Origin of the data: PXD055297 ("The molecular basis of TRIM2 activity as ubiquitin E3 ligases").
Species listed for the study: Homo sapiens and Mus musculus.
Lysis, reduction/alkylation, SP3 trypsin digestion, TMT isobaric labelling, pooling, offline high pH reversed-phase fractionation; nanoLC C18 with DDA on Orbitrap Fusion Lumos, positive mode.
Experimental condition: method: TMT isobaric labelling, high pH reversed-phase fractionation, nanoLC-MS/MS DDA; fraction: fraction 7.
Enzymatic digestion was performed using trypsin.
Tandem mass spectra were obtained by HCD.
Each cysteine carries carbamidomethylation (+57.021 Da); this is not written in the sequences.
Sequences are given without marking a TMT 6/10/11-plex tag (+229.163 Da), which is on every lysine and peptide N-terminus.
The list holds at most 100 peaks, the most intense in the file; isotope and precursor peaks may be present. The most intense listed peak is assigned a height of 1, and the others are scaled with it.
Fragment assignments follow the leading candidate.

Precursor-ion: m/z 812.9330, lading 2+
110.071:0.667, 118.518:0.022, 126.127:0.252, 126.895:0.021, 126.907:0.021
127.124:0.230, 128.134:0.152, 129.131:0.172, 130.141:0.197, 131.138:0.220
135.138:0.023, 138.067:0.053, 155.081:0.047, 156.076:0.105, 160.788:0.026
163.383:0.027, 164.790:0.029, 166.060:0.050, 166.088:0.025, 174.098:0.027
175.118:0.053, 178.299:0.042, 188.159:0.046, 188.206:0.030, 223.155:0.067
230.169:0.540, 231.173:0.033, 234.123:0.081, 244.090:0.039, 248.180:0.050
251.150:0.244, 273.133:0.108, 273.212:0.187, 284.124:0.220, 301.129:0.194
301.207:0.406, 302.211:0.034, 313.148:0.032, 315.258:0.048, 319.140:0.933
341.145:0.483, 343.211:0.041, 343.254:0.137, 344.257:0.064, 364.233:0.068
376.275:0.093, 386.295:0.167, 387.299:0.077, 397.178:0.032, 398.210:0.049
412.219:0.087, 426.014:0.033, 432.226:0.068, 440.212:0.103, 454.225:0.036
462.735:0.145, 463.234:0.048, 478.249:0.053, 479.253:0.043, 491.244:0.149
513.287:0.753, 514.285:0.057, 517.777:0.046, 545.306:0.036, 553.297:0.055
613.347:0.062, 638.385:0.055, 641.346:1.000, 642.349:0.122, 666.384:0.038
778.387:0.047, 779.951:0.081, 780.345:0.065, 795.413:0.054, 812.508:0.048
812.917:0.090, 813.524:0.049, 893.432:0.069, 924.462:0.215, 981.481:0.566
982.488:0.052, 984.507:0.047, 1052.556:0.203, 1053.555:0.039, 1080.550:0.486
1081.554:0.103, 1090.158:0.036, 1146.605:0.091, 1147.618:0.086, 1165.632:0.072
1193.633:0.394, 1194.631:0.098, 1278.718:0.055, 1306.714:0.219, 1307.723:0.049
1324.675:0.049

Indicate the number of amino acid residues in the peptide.
A total of 13 residues.

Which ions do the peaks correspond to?
110.071 (Imm-H); 126.127 (reporter ion); 127.124 (reporter ion); 128.134 (reporter ion); 129.131 (reporter ion); 130.141 (reporter ion); 131.138 (reporter ion); 155.081 (PG internal); 223.155 (LH-28 internal); 230.169 (cleaved tag); 231.173 (cleaved tag+i); 244.090 (DQ internal); 251.150 (LH internal); 273.212 (a1); 284.124 (PGE internal); 301.129 (y2-18); 301.207 (b1); 302.211 (b1+i); 319.140 (y2); 341.145 (PDQ internal); 364.233 (LLH internal); 432.226 (y3); 440.212 (PGEGV internal); 513.287 (b3); 545.306 (y4); 553.297 (PGEGVL internal); 613.347 (a4); 641.346 (b4); 642.349 (b4+i); 778.387 (b6-17); 795.413 (b6); 924.462 (b7); 981.481 (b8); 982.488 (b8+i); 984.507 (y9); 1052.556 (a9); 1053.555 (a9+i); 1080.550 (b9); 1081.554 (b9+i); 1165.632 (a10); 1193.633 (b10); 1194.631 (b10+i); 1278.718 (a11); 1306.714 (b11); 1307.723 (b11+i)

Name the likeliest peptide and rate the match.
APDQPGEGVLLHY
Chance of being right: 99%

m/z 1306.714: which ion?
The m/z 1306.714 peak is b11, meaning the first 11 residues (APDQPGEGVLL), charge 1+.

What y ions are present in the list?
y2, y3, y4 and y9.

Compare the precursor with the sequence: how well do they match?
The calculated m/z is 812.9303, so the error is +3.4 ppm.

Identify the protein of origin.
Reelin (RELN, P78509, Homo sapiens), residues 787 to 799; it is shared, with other genes numbering 1.